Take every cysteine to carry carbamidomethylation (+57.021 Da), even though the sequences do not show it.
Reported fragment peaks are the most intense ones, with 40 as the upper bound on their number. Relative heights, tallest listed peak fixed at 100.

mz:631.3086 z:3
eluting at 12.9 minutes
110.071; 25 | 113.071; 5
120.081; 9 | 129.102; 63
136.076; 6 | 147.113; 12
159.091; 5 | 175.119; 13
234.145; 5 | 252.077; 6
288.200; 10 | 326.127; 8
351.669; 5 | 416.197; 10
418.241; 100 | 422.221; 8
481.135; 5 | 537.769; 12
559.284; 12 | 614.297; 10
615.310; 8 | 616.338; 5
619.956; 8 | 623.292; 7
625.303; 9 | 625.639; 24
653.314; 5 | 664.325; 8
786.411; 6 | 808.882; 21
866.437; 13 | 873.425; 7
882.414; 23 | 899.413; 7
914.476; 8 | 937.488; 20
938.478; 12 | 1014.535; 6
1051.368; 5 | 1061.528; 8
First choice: KFSAMHEFQNLHSTSK (confidence 0.99)
Mods: none; Calculated mass: 1890.9047 Da; Precursor error: -0.4 ppm; Share of listed intensity explained: 48%; Neutral mass: 1890.904 Da; Order taken from the database: S3-M5, N10-L11, S13-T14
Peak assignments: 110.07 -> imm. H, 120.08 -> imm. F, 129.10 -> y1-H2O, 147.11 -> y1, 159.09 -> y3-H2O²⁺, 234.15 -> y2, 351.67 -> b6²⁺, 416.20 -> b7²⁺, 422.22 -> y4, 559.28 -> y5, 625.30 -> precursor-H2O³⁺, 625.64 -> precursor-NH3³⁺, 664.33 -> y11²⁺, 786.41 -> y7, 808.88 -> y14²⁺, 882.41 -> y15²⁺, 914.48 -> y8, 1061.53 -> y9

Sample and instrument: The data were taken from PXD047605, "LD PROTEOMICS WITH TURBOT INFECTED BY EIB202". The biological material was derived from Scophthalmus maximus. The sample: material: liver lipid droplets; time: 48 hours post-injection; treatment: PBS injection (control). Proteins were proteolysed with trypsin. The spectra come from Q Exactive HF, and fragmentation was by HCD.